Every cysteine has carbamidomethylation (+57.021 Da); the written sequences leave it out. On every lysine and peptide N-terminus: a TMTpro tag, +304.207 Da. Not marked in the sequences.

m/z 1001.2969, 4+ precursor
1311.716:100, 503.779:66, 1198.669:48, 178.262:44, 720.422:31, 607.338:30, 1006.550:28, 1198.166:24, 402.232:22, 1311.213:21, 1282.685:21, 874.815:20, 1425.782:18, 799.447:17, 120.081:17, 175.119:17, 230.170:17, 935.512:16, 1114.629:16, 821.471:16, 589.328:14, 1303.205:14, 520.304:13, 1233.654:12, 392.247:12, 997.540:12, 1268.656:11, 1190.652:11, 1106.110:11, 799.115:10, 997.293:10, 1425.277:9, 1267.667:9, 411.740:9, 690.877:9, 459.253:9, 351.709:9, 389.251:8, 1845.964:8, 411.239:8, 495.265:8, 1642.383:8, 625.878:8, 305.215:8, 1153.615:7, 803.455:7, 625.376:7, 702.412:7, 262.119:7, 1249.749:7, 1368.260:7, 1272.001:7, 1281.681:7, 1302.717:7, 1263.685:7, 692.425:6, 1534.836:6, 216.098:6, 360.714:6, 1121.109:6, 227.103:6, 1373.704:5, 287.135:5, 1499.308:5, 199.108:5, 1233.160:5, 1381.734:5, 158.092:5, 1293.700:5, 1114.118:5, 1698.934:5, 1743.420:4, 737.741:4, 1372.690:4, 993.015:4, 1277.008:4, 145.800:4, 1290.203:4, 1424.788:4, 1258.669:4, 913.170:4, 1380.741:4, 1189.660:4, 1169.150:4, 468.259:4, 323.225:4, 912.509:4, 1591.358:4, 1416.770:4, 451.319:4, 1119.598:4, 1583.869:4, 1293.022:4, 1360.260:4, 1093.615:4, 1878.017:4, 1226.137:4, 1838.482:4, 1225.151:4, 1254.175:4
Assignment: SQSLTNAFNLPEPAPPRPSLSQDEVKAETIR at M+1
Certainty: low
Alternative assignments: SQSLTNAFNLPEPAPPRPSLSQ[Deamidated]DEVKAETIR, low
Source protein: Synapsin-1 (Syn1, O88935) | Protein's organism: Mus musculus | Measured neutral mass: 4001.158 Da (M+1 peak)
Fragment matches (first sequence): 175.119 [y1] | 389.251 [y3] | 589.328 [y5] | 1249.749 [y8] | 625.376 [y8 2+] | 1114.118 [y17 2+] | 1198.166 [y19 2+] | 799.115 [y19 3+] | 1311.213 [y21 2+] | 1424.788 [y23 2+] | 392.247 [b1] | 520.304 [b2] | 607.338 [b3] | 720.422 [b4] | 821.471 [b5] | 935.512 [b6] | 1006.550 [b7] | 1153.615 [b8] | 1267.667 [b9] | 1380.741 [b10] | 158.092 [y1-NH3] | 1189.660 [y19-NH3 2+] | 1254.175 [y20-NH3 2+] | 702.412 [b4-H2O] | 803.455 [b5-H2O] | 692.425 [a4] | 287.135 [int TNA] | 120.081 [immonium F] | 305.215 [whole tag] | 625.878 [y8 2+ iso1] | 799.447 [y19 3+ iso1] | 1114.629 [y17 2+ iso1] | 1198.669 [y19 2+ iso1] | 1311.716 [y21 2+ iso1] | 1381.734 [b10 iso1]

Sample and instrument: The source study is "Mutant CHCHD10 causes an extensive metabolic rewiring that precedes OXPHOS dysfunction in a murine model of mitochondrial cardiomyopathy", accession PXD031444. Derived from Mus musculus. Recorded for this sample: material: heart. Enzyme: trypsin. The measurements used Orbitrap Fusion Lumos as the mass spectrometer and HCD for fragmentation.